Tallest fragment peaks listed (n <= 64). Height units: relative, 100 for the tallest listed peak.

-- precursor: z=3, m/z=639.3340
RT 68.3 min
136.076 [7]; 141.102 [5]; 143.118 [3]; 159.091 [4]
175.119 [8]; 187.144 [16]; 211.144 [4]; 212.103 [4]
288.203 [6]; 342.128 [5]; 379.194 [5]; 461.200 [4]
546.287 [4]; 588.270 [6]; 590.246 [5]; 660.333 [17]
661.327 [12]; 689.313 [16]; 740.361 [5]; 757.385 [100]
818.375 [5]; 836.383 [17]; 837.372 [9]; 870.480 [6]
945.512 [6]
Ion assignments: 175.119 [y1 +R]; 288.203 [y2 +L]; 546.287 [y4 +EE]; 660.333 [y5 +N]; 757.385 [y6 +P]; 379.194 [y6++]; 590.246 [b5]; 689.313 [b6 +V]; 836.383 [b7 +F]; 740.361 [y6-NH3]; 818.375 [b7-H2O]; 211.144 [PL internal]; 212.103 [PN internal]; 342.128 [PED internal]; 588.270 [PEDFV internal]
Best candidate: TPEDFVFPLLPNEELR
Match confidence: 0.99
Molecular formula: C89H134N20O27
Cleavages seen: 8 of 15
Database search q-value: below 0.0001
Source protein: E3 ubiquitin-protein ligase ARIH2 (ARIH2, O95376)
Location: 192-207
Stretches of unproven order: T1-F5, P8-L10

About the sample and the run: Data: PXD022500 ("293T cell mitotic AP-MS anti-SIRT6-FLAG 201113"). The sample was obtained from Homo sapiens. Sample conditions: strain: HEK293T; material: cells; treatment: paclitaxel (mitotic arrest); time: mitosis; medium: DMEM with 10% fetal bovine serum; extract: anti-FLAG immunoprecipitation, in-gel digest. Proteins were proteolysed with trypsin. Fragment spectra were generated by HCD and measured on Q Exactive HF.